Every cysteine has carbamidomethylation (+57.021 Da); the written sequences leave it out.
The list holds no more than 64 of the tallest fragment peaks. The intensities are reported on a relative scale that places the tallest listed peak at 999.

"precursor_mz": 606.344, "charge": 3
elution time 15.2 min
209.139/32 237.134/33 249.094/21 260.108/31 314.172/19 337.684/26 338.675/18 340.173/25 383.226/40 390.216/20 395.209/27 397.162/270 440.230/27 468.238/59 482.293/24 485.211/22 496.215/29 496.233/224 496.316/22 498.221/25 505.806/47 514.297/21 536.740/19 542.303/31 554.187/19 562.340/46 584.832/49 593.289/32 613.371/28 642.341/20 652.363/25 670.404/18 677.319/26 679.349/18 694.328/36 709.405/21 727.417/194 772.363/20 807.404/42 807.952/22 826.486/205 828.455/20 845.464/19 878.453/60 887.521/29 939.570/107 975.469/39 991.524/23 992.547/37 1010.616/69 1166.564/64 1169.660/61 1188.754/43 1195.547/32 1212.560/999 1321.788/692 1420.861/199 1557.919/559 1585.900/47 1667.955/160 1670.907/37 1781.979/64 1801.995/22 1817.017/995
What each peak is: y5 514.297; y6 +R 670.404; y7 +G 727.417; y8 +V 826.486; y9 +I 939.570; y10 +A 1010.616; y10²⁺ 505.806; y13 +PTI 1321.788; y14 +V 1420.861; y15 +H 1557.919; b2 +MQ 260.108; b3 +H 397.162; b4 +V 496.233; b5 +P 593.289; b6 +T 694.328; b7 +I 807.404; b8 +A 878.453; b9 +I 991.524; b12²⁺ +VGR 652.363; b16 1670.907; y16-H2O 1667.955; b7-H2O²⁺ 395.209; a4 468.238; precursor 1817.017; HV-CO internal 209.139; HV internal 237.134; PTIA internal 383.226
Putative peptide: MQHVPTIAIVGRPNVGK
Match confidence: 99%
Modified residues: none
Chemical formula: C80H137N25O21S
Calculated mass: 1816.0142 Da
Explained intensity: 67%
Cleavages seen: 12 of 16
Protein match: GTPase Der (der, B2UMV5)
Position in protein: 1-17
Taxon: Akkermansia muciniphila
Order taken from the database: M1-Q2, P13-G16

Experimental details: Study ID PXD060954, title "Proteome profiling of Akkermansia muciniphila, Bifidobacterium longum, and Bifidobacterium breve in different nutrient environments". The origin of the sample is Akkermansia muciniphila ATCC BAA-835. Recorded for this sample: strain: ATCC BAA-835; treatment: monoculture; medium: BHI base medium; material: cell pellet; time: 24 h. Enzyme used for proteolysis: trypsin. Mass spectrometer used: timsTOF Pro.